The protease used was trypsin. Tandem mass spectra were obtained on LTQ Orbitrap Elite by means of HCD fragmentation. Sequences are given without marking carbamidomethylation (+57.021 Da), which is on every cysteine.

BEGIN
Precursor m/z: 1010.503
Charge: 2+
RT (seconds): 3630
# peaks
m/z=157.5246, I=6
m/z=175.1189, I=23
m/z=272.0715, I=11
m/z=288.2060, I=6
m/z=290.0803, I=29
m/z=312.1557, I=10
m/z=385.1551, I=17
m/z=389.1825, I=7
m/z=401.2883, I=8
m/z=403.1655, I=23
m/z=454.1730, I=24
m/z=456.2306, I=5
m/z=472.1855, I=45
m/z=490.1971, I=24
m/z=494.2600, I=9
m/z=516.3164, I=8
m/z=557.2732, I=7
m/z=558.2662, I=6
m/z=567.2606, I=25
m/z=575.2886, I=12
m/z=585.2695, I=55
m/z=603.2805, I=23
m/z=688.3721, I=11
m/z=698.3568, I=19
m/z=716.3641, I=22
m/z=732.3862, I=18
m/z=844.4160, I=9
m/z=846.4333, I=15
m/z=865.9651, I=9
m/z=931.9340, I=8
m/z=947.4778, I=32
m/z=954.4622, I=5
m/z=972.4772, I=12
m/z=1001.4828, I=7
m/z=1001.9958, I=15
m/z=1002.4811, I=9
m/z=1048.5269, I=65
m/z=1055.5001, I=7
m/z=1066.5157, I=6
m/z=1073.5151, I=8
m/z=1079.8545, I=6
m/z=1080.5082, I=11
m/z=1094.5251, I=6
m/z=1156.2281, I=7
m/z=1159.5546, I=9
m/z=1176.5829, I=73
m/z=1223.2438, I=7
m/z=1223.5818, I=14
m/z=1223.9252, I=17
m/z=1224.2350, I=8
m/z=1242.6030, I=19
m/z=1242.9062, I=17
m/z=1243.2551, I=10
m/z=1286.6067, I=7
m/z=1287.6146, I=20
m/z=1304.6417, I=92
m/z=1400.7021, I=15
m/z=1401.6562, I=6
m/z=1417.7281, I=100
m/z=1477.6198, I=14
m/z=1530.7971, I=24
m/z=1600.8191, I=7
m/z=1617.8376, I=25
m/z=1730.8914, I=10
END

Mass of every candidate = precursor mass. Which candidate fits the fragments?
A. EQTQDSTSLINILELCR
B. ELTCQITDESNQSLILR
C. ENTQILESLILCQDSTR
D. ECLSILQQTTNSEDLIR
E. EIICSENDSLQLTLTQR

ECLSILQQTTNSEDLIR, candidate D. Matched b and y ions per candidate: 1 for A, 3 for B, 1 for C, 22 for D and 3 for E.

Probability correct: 0.99
Interpreted peaks: 175.12 [y1] | 272.07 [b2-H2O] | 288.21 [y2] | 290.08 [b2] | 385.16 [b3-H2O] | 401.29 [y3] | 403.17 [b3] | 472.19 [b4-H2O] | 490.20 [b4] | 516.32 [y4] | 575.29 [a5] | 585.27 [b5-H2O] | 603.28 [b5] | 688.37 [a6] | 698.36 [b6-H2O] | 716.36 [b6] | 732.39 [y6] | 844.42 [b7] | 846.43 [y7] | 865.97 [y15^2] | 947.48 [y8] | 954.46 [b8-H2O] | 972.48 [b8] | 1001.48 [prec-H2O^2] | 1002.00 [prec-NH3^2] | 1048.53 [y9] | 1073.52 [b9] | 1159.55 [y10-NH3] | 1176.58 [y10] | 1287.61 [y11-NH3] | 1304.64 [y11] | 1400.70 [y12-NH3] | 1417.73 [y12] | 1530.80 [y13] | 1600.82 [y14-NH3] | 1617.84 [y14]